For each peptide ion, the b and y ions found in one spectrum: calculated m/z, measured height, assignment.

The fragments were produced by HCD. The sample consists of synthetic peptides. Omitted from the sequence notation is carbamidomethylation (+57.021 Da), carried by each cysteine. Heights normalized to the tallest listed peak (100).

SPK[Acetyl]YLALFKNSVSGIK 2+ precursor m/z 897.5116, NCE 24
[147.113] 13 (y1)
[185.092] 8 (b2)
[260.197] 9 (y2)
[317.218] 17 (y3)
[355.198] 58 (b3)
[404.250] 43 (y4)
[518.261] 66 (b4)
[590.351] 10 (y6)
[631.345] 48 (b5)
[702.382] 51 (b6)
[704.394] 39 (y7)
[767.917] 12 (b14²⁺)
[805.469] 57 (y14²⁺)
[815.466] 55 (b7)
[832.489] 41 (y8)
[853.996] 32 (y15²⁺)
[962.535] 45 (b8)
[979.557] 72 (y9)
[1092.641] 71 (y10)
[1163.678] 100 (y11)
[1276.762] 83 (y12)
[1390.773] 12 (b12)
[1439.826] 33 (y13)

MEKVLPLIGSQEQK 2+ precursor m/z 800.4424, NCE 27
[147.113] 1 (y1)
[261.090] 4 (b2)
[275.171] 2 (y2)
[389.185] 11 (b3)
[488.254] 32 (b4)
[532.273] 1 (y4)
[601.338] 45 (b5)
[619.305] 3 (y5)
[670.401] 18 (y12²⁺)
[676.326] 16 (y6)
[698.391] 1 (b6)
[734.922] 2 (y13²⁺)
[789.410] 6 (y7)
[811.475] 4 (b7)
[902.494] 3 (y8)
[924.559] 8 (b8)
[999.547] 100 (y9)
[1112.631] 33 (y10)
[1211.699] 13 (y11)
[1325.713] 2 (b12)
[1339.794] 1 (y12)

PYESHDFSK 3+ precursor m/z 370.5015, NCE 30
[147.113] 61 (y1)
[234.145] 59 (y2)
[261.123] 26 (b2)
[307.632] 25 (b5²⁺)
[317.153] 29 (y5²⁺)
[360.669] 41 (y6²⁺)
[365.146] 90 (b6²⁺)
[381.213] 57 (y3)
[390.166] 14 (b3)
[425.190] 21 (y7²⁺)
[438.680] 10 (b7²⁺)
[477.198] 10 (b4)
[482.196] 4 (b8²⁺)
[496.240] 78 (y4)
[506.722] 38 (y8²⁺)
[633.299] 30 (y5)
[720.331] 100 (y6)
[729.284] 17 (b6)
[849.374] 46 (y7)

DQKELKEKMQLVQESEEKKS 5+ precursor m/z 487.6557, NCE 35
[106.050] 78 (y1)
[181.624] 10 (y3²⁺)
[234.145] 78 (y2)
[244.093] 67 (b2)
[246.145] 14 (y4²⁺)
[307.661] 4 (b5²⁺)
[310.666] 15 (y5²⁺)
[354.182] 100 (y6²⁺)
[355.180] 12 (y9³⁺)
[362.240] 64 (y3)
[372.188] 21 (b3)
[418.703] 14 (y7²⁺)
[457.915] 38 (b11³⁺)
[482.733] 47 (y8²⁺)
[490.938] 37 (b12³⁺)
[491.282] 96 (y4)
[500.277] 22 (b8²⁺)
[501.230] 73 (b4)
[532.267] 45 (y9²⁺)
[533.624] 18 (b13³⁺)
[564.954] 11 (y14³⁺)
[576.638] 8 (b14³⁺)
[588.809] 23 (y10²⁺)
[607.652] 18 (y15³⁺)
[620.325] 95 (y5)
[629.827] 36 (b10²⁺)
[645.347] 14 (y16³⁺)
[686.369] 81 (b11²⁺)
[707.357] 56 (y6)
[718.359] 14 (y12²⁺)
[735.903] 44 (b12²⁺)
[742.409] 11 (b6)
[799.932] 11 (b13²⁺)
[836.400] 29 (y7)
[964.458] 11 (y8)

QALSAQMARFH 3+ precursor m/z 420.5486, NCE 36
[156.077] 100 (y1)
[200.103] 16 (b2)
[265.645] 3 (y4²⁺)
[303.145] 14 (y2)
[313.187] 3 (b3)
[331.166] 2 (y5²⁺)
[395.195] 7 (y6²⁺)
[430.713] 5 (y7²⁺)
[459.246] 11 (y3)
[474.229] 8 (y8²⁺)
[530.283] 56 (y4)
[661.324] 66 (y5)
[789.382] 22 (y6)
[860.420] 9 (y7)
[947.452] 8 (y8)

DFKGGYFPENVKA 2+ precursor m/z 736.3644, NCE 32
[218.150] 71 (y2)
[263.103] 5 (b2)
[317.218] 9 (y3)
[391.198] 7 (b3)
[431.261] 13 (y4)
[448.219] 17 (b4)
[505.241] 9 (b5)
[560.304] 6 (y5)
[605.317] 42 (y11²⁺)
[657.357] 73 (y6)
[668.304] 14 (b6)
[678.851] 18 (y12²⁺)
[804.425] 26 (y7)
[815.372] 41 (b7)
[967.488] 8 (y8)
[1024.510] 25 (y9)
[1041.468] 12 (b9)
[1081.531] 100 (y10)
[1155.510] 18 (b10)
[1209.626] 10 (y11)
[1254.579] 18 (b11)

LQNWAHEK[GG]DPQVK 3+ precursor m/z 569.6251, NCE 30
[147.113] 8 (y1)
[242.150] 27 (b2)
[246.181] 7 (y2)
[356.193] 4 (b3)
[374.240] 2 (y3)
[471.293] 75 (y4)
[479.254] 1 (y7²⁺)
[547.783] 17 (y8²⁺)
[561.278] 1 (b8²⁺)
[583.302] 20 (y9²⁺)
[586.320] 5 (y5)
[618.791] 4 (b9²⁺)
[676.341] 20 (y10²⁺)
[731.347] 2 (b11²⁺)
[733.363] 100 (y11²⁺)
[780.881] 3 (b12²⁺)
[797.392] 23 (y12²⁺)
[828.457] 7 (y6)
[957.500] 9 (y7)
[1094.559] 9 (y8)
[1165.596] 4 (y9)

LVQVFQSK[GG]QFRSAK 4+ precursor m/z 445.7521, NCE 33
[147.113] 25 (y1)
[213.160] 31 (b2)
[218.150] 6 (y2)
[305.182] 16 (y3)
[341.218] 38 (b3)
[368.709] 5 (y6²⁺)
[440.287] 11 (b4)
[447.574] 8 (y10³⁺)
[461.283] 21 (y4)
[489.778] 20 (y7²⁺)
[492.609] 4 (b11³⁺)
[533.294] 72 (y8²⁺)
[597.323] 39 (y9²⁺)
[608.352] 34 (y5)
[670.857] 100 (y10²⁺)
[720.391] 52 (y11²⁺)
[736.410] 47 (y6)
[738.410] 5 (b11²⁺)
[784.421] 8 (y12²⁺)
[978.548] 10 (y7)
[1065.580] 30 (y8)
[1193.639] 8 (y9)

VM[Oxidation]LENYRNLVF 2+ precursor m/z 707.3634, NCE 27
[166.086] 75 (y1)
[247.111] 70 (b2)
[265.155] 22 (y2)
[360.195] 19 (b3)
[461.726] 4 (b7²⁺)
[489.238] 6 (b4)
[518.748] 62 (b8²⁺)
[575.290] 89 (b9²⁺)
[603.281] 3 (b5)
[624.824] 9 (b10²⁺)
[648.383] 12 (y5)
[657.829] 2 (y10²⁺)
[811.446] 9 (y6)
[922.445] 6 (b7)
[925.489] 33 (y7)
[1036.488] 20 (b8)
[1054.532] 38 (y8)
[1149.572] 48 (b9)
[1167.616] 100 (y9)
[1248.641] 9 (b10)
[1314.651] 4 (y10)

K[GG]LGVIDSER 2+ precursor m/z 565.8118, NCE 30
[175.119] 4 (y1)
[356.229] 14 (b2)
[391.194] 11 (y3)
[413.251] 4 (b3)
[506.221] 8 (y4)
[512.319] 7 (b4)
[619.305] 23 (y5)
[625.403] 2 (b5)
[718.373] 7 (y6)
[740.430] 2 (b6)
[775.394] 100 (y7)
[888.479] 22 (y8)

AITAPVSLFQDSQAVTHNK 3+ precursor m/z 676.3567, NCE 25
[185.128] 21 (b2)
[261.156] 3 (y2)
[286.176] 12 (b3)
[357.213] 4 (b4)
[398.215] 2 (y3)
[499.262] 7 (y4)
[598.331] 2 (y5)
[637.810] 2 (y11²⁺)
[669.368] 3 (y6)
[694.352] 1 (y12²⁺)
[737.868] 10 (y13²⁺)
[787.402] 4 (y14²⁺)
[835.928] 100 (y15²⁺)
[871.447] 20 (y16²⁺)
[884.458] 3 (y8)
[921.971] 73 (y17²⁺)
[999.485] 3 (y9)
[1127.544] 3 (y10)
[1274.612] 5 (y11)
[1474.729] 2 (y13)

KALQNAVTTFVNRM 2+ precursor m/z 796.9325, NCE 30
[150.058] 4 (y1)
[200.139] 12 (b2)
[306.159] 7 (y2)
[313.223] 27 (b3)
[420.202] 20 (y3)
[441.282] 11 (b4)
[519.271] 21 (y4)
[555.325] 8 (b5)
[626.362] 13 (b6)
[666.339] 21 (y5)
[722.407] 12 (b13²⁺)
[725.430] 19 (b7)
[767.387] 32 (y6)
[826.478] 6 (b8)
[868.435] 100 (y7)
[927.526] 6 (b9)
[967.503] 70 (y8)
[1038.540] 58 (y9)
[1152.583] 77 (y10)
[1173.663] 5 (b11)
[1280.642] 40 (y11)
[1393.726] 18 (y12)
[1464.763] 15 (y13)

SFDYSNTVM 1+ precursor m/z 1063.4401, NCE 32
[235.108] 24 (b2)
[249.127] 7 (y2)
[350.135] 100 (b3)
[513.198] 13 (b4)
[600.230] 9 (b5)
[714.273] 4 (b6)
[815.321] 10 (b7)

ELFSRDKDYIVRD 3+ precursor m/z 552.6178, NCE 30
[134.045] 7 (y1)
[243.134] 13 (b2)
[290.146] 3 (y2)
[389.214] 18 (y3)
[454.745] 3 (y7²⁺)
[496.246] 6 (b8²⁺)
[502.298] 20 (y4)
[590.309] 3 (y9²⁺)
[633.336] 2 (b5)
[633.826] 30 (y10²⁺)
[634.320] 26 (b10²⁺)
[665.362] 27 (y5)
[707.360] 100 (y11²⁺)
[748.362] 3 (b6)
[763.902] 9 (y12²⁺)
[780.389] 17 (y6)